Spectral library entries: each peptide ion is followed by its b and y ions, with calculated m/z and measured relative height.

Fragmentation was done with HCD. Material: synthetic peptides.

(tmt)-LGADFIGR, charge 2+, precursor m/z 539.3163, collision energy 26
m_z 175.12, rel 0.180, label y1; m_z 232.14, rel 0.030, label y2; m_z 343.25, rel 0.170, label b1; m_z 345.22, rel 0.020, label y3; m_z 400.28, rel 0.020, label b2; m_z 471.31, rel 0.030, label b3; m_z 492.29, rel 0.910, label y4; m_z 586.34, rel 1.000, label b4; m_z 607.32, rel 0.020, label y5; m_z 678.36, rel 0.020, label y6;
m_z 733.41, rel 0.210, label b5; m_z 735.38, rel 0.200, label y7; m_z 846.49, rel 0.170, label b6; m_z 903.51, rel 0.140, label b7

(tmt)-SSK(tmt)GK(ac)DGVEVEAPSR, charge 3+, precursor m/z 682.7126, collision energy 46
m_z 175.12, rel 0.870, label y1; m_z 262.15, rel 0.070, label y2; m_z 317.20, rel 0.270, label b1; m_z 359.20, rel 0.410, label y3; m_z 381.25, rel 0.060, label b3++; m_z 404.23, rel 0.140, label b2; m_z 409.76, rel 0.040, label b4++; m_z 430.24, rel 1.000, label y4; m_z 494.81, rel 0.120, label b5++; m_z 552.33, rel 0.770, label b6++;
m_z 559.28, rel 0.120, label y5; m_z 580.84, rel 0.440, label b7++; m_z 630.37, rel 0.250, label b8++; m_z 658.35, rel 0.200, label y6; m_z 694.89, rel 0.320, label b9++; m_z 744.43, rel 0.030, label b10++; m_z 787.39, rel 0.090, label y7; m_z 808.95, rel 0.030, label b11++; m_z 844.47, rel 0.030, label b12++; m_z 886.46, rel 0.030, label y8;
m_z 943.48, rel 0.470, label y9; m_z 1058.51, rel 0.070, label y10; m_z 1103.65, rel 0.060, label b6; m_z 1160.67, rel 0.030, label b7; m_z 1285.64, rel 0.050, label y12

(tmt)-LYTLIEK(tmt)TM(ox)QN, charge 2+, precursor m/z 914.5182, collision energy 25
m_z 261.12, rel 0.067, label y2; m_z 343.25, rel 0.800, label b1; m_z 408.15, rel 0.133, label y3; m_z 506.32, rel 0.533, label b2; m_z 509.20, rel 0.133, label y4; m_z 607.37, rel 0.400, label b3; m_z 660.42, rel 0.333, label b7++; m_z 710.94, rel 0.267, label b8++; m_z 720.45, rel 0.467, label b4; m_z 784.46, rel 0.333, label b9++;
m_z 833.53, rel 0.400, label b5; m_z 848.49, rel 1.000, label b10++; m_z 866.46, rel 0.267, label y5; m_z 962.58, rel 0.267, label b6; m_z 995.50, rel 0.267, label y6; m_z 1108.59, rel 0.133, label y7; m_z 1221.67, rel 0.067, label y8; m_z 1322.72, rel 0.067, label y9; m_z 1485.78, rel 0.067, label y10

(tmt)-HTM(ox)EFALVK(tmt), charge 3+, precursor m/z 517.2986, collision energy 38
m_z 184.12, rel 0.020, label b1++; m_z 234.64, rel 0.090, label b2++; m_z 238.18, rel 0.020, label y2++; m_z 308.16, rel 0.370, label b3++; m_z 367.23, rel 0.210, label b1; m_z 372.68, rel 0.990, label b4++; m_z 376.28, rel 0.910, label y1; m_z 446.22, rel 0.360, label b5++; m_z 468.28, rel 0.160, label b2; m_z 475.34, rel 1.000, label y2;
m_z 481.73, rel 0.100, label b6++; m_z 588.43, rel 0.500, label y3; m_z 615.31, rel 0.070, label b3; m_z 659.47, rel 0.400, label y4; m_z 744.35, rel 0.250, label b4; m_z 806.53, rel 0.060, label y5; m_z 891.42, rel 0.060, label b5; m_z 935.58, rel 0.010, label y6; m_z 962.46, rel 0.070, label b6; m_z 1075.54, rel 0.010, label b7

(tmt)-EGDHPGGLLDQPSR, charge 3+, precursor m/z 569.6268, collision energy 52
m_z 175.12, rel 0.270, label y1; m_z 244.13, rel 0.020, label y4++; m_z 262.15, rel 0.040, label y2; m_z 334.66, rel 0.090, label b4++; m_z 359.20, rel 0.290, label y3; m_z 383.19, rel 0.010, label b5++; m_z 411.70, rel 0.040, label b6++; m_z 416.23, rel 0.170, label b2; m_z 440.21, rel 0.050, label b7++; m_z 487.26, rel 0.210, label y4;
m_z 531.26, rel 1.000, label b3; m_z 553.30, rel 0.020, label b9++; m_z 602.29, rel 0.030, label y5; m_z 668.32, rel 0.100, label b4; m_z 715.37, rel 0.020, label y6; m_z 885.48, rel 0.010, label y8; m_z 942.50, rel 0.030, label y9

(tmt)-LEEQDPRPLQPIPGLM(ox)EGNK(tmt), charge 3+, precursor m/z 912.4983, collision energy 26
m_z 343.25, rel 0.014, label b1; m_z 376.28, rel 0.014, label y1; m_z 472.30, rel 0.014, label b2; m_z 545.79, rel 0.029, label y8++; m_z 547.34, rel 0.014, label y3; m_z 601.34, rel 0.014, label b3; m_z 823.46, rel 0.043, label b12++; m_z 844.42, rel 1.000, label b5; m_z 946.53, rel 0.872, label y15++; m_z 1090.58, rel 0.029, label y8

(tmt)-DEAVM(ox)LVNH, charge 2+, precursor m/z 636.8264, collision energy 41
m_z 156.08, rel 0.750, label y1; m_z 270.12, rel 0.250, label y2; m_z 345.20, rel 0.160, label b1; m_z 369.19, rel 0.030, label y3; m_z 474.24, rel 0.350, label b2; m_z 545.28, rel 0.800, label b3; m_z 644.35, rel 1.000, label b4; m_z 728.38, rel 0.110, label y6; m_z 791.38, rel 0.320, label b5; m_z 904.46, rel 0.070, label b6;
m_z 1003.53, rel 0.010, label b7

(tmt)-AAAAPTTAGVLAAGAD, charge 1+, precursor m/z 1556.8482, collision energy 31
m_z 301.21, rel 0.090, label b1; m_z 372.24, rel 0.180, label b2; m_z 443.28, rel 0.460, label b3; m_z 514.32, rel 1.000, label b4; m_z 712.42, rel 0.280, label b6; m_z 813.47, rel 0.260, label b7; m_z 884.50, rel 0.390, label b8; m_z 941.53, rel 0.380, label b9; m_z 1040.59, rel 0.620, label b10; m_z 1043.54, rel 0.130, label y12;
m_z 1153.68, rel 0.480, label b11; m_z 1224.71, rel 0.440, label b12; m_z 1295.75, rel 0.270, label b13; m_z 1352.77, rel 0.080, label b14; m_z 1423.81, rel 0.060, label b15